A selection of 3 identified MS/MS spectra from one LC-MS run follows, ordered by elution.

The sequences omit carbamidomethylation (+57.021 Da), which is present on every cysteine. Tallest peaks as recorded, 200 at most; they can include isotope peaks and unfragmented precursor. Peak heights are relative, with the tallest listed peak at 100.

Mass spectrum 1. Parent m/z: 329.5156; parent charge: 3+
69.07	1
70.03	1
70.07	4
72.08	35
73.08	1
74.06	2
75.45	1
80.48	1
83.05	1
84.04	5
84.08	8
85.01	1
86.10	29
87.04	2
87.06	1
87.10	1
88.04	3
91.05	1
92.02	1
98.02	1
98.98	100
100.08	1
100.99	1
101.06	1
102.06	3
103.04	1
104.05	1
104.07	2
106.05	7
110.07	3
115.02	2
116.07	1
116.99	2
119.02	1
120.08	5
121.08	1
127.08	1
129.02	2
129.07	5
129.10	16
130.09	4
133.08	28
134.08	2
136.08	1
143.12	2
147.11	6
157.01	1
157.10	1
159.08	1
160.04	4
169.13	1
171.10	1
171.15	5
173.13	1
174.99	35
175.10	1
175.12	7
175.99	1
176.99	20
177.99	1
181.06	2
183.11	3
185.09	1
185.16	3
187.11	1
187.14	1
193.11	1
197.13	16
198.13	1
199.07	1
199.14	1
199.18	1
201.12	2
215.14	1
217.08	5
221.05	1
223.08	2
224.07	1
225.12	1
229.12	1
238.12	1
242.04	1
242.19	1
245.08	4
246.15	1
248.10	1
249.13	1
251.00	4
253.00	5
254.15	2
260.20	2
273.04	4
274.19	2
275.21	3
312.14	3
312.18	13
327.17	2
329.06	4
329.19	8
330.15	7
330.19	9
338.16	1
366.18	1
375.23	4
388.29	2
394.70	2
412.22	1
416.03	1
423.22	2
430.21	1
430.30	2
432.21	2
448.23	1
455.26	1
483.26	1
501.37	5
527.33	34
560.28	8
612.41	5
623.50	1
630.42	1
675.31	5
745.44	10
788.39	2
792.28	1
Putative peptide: VVLDHFEK
Reliability: high, 98%
Next best: none in contention
Elemental formula: C46H71N11O13
Peak annotations: 72.08 [V immonium], 73.08 [V immonium M+1], 74.06 [y1^2+], 84.04 [E-18 immonium], 84.08 [K-17 immonium], 86.10 [L/I immonium], 87.10 [L/I immonium M+1], 88.04 [D immonium], 102.06 [E immonium], 110.07 [H immonium], 120.08 [F immonium], 121.08 [F immonium M+1], 129.10 [y1-18], 130.09 [y1-17], 147.11 [y1], 171.15 [a2], 199.14 [b2], 338.16 [y5^2+], 366.18 [int(LDH)], 394.70 [y6^2+], 423.22 [y3], 560.28 [y4], 675.31 [y5], 788.39 [y6]

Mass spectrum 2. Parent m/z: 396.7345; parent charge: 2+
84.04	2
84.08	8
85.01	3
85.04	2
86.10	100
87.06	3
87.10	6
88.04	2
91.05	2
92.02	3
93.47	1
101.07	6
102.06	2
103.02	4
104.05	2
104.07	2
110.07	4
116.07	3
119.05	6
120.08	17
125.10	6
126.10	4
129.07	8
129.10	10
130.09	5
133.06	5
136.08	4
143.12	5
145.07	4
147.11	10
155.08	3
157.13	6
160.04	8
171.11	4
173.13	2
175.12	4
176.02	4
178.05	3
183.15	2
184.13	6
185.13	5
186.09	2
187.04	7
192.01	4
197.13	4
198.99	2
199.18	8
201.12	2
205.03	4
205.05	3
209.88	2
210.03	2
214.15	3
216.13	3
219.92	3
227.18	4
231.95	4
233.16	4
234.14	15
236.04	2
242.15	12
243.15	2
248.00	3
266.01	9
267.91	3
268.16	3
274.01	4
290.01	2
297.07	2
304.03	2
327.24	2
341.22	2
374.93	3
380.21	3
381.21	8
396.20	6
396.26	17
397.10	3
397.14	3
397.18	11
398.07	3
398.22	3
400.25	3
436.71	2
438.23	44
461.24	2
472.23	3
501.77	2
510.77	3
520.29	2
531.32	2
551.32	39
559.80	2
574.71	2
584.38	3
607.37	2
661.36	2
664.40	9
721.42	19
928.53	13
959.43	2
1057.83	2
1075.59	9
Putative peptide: AGLIGFSK
Reliability: high, 99%
Next best: none in contention
Elemental formula: C37H61N9O10
Peak annotations: 84.08 [K-17 immonium], 86.10 [L/I immonium], 87.10 [L/I immonium M+1], 101.07 [a2], 120.08 [F immonium], 129.07 [b2], 129.10 [y1-18], 130.09 [y1-17], 143.12 [int(GL-28)], 147.11 [y1], 171.11 [int(GL)], 199.18 [int(LI-28)], 214.15 [a3], 216.13 [y2-18], 227.18 [int(LI)], 234.14 [y2], 242.15 [b3], 243.15 [b3 M+1], 341.22 [int(GLIG)], 381.21 [y3], 438.23 [y4], 551.32 [y5], 664.40 [y6], 721.42 [y7]

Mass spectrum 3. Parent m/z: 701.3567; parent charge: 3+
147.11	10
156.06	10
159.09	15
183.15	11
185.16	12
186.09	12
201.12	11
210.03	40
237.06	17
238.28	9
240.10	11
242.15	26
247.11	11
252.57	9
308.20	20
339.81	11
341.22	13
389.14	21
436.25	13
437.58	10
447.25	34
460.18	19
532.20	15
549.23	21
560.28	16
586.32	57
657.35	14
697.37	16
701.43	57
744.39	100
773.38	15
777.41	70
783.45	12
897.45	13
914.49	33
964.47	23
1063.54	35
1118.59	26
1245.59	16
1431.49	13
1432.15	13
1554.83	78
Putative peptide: EYNAAPPLQGFGISAPDQVK
Reliability: fairly high, 90%
Next best: none in contention
Elemental formula: C95H144N24O30
Peak annotations: 147.11 [y1], 186.09 [int(NA)], 201.12 [int(IS)], 242.15 [int(LQ)], 308.20 [int(PPL)], 389.14 [b3-18], 436.25 [int(PPLQ)], 460.18 [b4-18], 532.20 [b5-17], 549.23 [b5], 586.32 [y5], 657.35 [y6], 744.39 [y7], 777.41 [y15^2+], 914.49 [y9], 1118.59 [y11], 1245.59 [b12]

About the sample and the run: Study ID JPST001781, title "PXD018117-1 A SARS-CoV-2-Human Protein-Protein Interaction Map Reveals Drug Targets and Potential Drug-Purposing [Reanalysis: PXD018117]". Proteins were proteolysed with trypsin. Instrument = Q Exactive Plus.